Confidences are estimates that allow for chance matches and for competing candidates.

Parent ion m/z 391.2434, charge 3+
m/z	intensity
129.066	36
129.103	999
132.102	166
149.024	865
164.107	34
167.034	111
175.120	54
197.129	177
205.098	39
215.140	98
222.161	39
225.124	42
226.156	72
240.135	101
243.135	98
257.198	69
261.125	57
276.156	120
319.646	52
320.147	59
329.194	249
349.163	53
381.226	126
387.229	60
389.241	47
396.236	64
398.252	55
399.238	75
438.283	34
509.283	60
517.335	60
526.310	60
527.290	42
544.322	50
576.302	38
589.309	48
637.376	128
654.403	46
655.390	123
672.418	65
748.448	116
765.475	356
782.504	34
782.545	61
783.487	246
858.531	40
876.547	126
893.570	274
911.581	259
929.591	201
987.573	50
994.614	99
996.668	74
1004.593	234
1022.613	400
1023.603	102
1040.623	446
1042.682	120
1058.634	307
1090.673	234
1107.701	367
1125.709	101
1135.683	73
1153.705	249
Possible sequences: {"ELRQKKKEL": 0.99}
PTMs: none
Chemical formula: C51H94N16O15
Precursor mass error: -0.1 ppm
Matched intensity: 38%
Bonds covered: 8 of 8
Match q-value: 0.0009
Observed mass: 1170.708 Da
Fragment matches: 132.102 is y1, 215.140 is a2, 225.124 is b2-18, 243.135 is b2, 381.226 is b3-18, 389.241 is y3, 398.252 is int. LRQ, 399.238 is b3, 509.283 is b4-18, 517.335 is y4, 527.290 is b4, 637.376 is b5-18, 655.390 is b5, 765.475 is b6-18, 783.487 is b6, 893.570 is b7-18, 911.581 is b7, 929.591 is y7, 1022.613 is b8-18, 1023.603 is b8-17, 1040.623 is b8, 1042.682 is y8

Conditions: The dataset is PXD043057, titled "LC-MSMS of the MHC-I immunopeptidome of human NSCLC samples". The sample material stems from Homo sapiens. Experimental condition: material: lung tumor tissue; clinical group: non-small cell lung carcinoma; extract: MHC class I immunoprecipitation (W6/32), eluted peptides. Which protease was used? None; the peptides were measured undigested. The spectra were recorded on orbitrap.